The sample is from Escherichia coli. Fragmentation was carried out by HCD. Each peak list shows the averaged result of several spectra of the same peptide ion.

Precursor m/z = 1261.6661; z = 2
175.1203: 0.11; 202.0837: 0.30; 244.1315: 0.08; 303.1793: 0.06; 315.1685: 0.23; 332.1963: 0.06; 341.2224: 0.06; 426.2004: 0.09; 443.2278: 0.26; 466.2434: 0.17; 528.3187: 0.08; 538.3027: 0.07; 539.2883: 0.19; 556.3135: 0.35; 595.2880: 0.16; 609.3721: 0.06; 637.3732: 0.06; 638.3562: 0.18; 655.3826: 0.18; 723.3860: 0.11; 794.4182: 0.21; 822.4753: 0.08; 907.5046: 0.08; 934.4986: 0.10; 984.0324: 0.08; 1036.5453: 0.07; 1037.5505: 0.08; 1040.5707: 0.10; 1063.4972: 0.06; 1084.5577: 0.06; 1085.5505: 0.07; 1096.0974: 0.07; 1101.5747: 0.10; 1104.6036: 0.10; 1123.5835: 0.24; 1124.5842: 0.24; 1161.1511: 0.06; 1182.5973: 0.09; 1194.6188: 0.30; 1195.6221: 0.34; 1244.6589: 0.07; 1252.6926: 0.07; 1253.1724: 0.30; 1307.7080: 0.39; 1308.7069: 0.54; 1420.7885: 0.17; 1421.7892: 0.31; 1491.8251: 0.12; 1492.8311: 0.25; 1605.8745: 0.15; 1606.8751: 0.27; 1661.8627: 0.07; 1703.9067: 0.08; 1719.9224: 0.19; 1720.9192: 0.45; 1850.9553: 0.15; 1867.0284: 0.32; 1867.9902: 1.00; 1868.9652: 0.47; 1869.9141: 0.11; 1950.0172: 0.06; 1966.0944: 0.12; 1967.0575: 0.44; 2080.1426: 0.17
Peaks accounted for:
m/z 175.1203: y1 +R
m/z 303.1793: y2 +Q
m/z 466.2434: y3 +Y
m/z 595.2880: y4 +E
m/z 723.3860: y5 +K
m/z 794.4182: y6 +A
m/z 907.5046: y7 +I
m/z 1036.5453: y8 +E
m/z 1123.5835: y9 +S
m/z 1194.6188: y10 +A
m/z 1307.7080: y11 +L
m/z 1420.7885: y12 +I
m/z 1491.8251: y13 +A
m/z 1605.8745: y14 +N
m/z 1720.9192: y15 +N(deam)
m/z 1867.9902: y16 +F
m/z 934.4986: y16++
m/z 1967.0575: y17 +V
m/z 984.0324: y17++
m/z 2080.1426: y18 +L
m/z 1040.5707: y18++
m/z 1104.6036: y19++ +Q
m/z 1161.1511: y20++ +I
m/z 202.0837: b2 +SN
m/z 315.1685: b3 +I
m/z 443.2278: b4 +Q
m/z 556.3135: b5 +L
m/z 655.3826: b6 +V
m/z 1850.9553: y16-NH3
m/z 1950.0172: y17-NH3
m/z 1096.0974: y19-NH3++
m/z 426.2004: b4-NH3
m/z 538.3027: b5-H2O
m/z 539.2883: b5-NH3
m/z 637.3732: b6-H2O
m/z 638.3562: b6-NH3
m/z 1084.5577: b10-H2O
m/z 1085.5505: b10-NH3
m/z 1101.5747: b20-H2O++
m/z 528.3187: a5
m/z 1253.1724: parent-NH3++
m/z 341.2224: int. QLV
m/z 1037.5505: y8 13C
m/z 1124.5842: y9 13C
m/z 1195.6221: y10 13C
m/z 1308.7069: y11 13C
m/z 1606.8751: y14 13C
m/z 1868.9652: y16 13C
Top candidate: SNIQLVFN(deam)NAILASEIAKEYQR [65%]; or SNIQLVFNN(deam)AILASEIAKEYQR [35%]
The peaks do not settle the modification site.
From protein: Pseudouridine-5'-phosphate glycosidase (psuG, P33025) | Protein's organism: Escherichia coli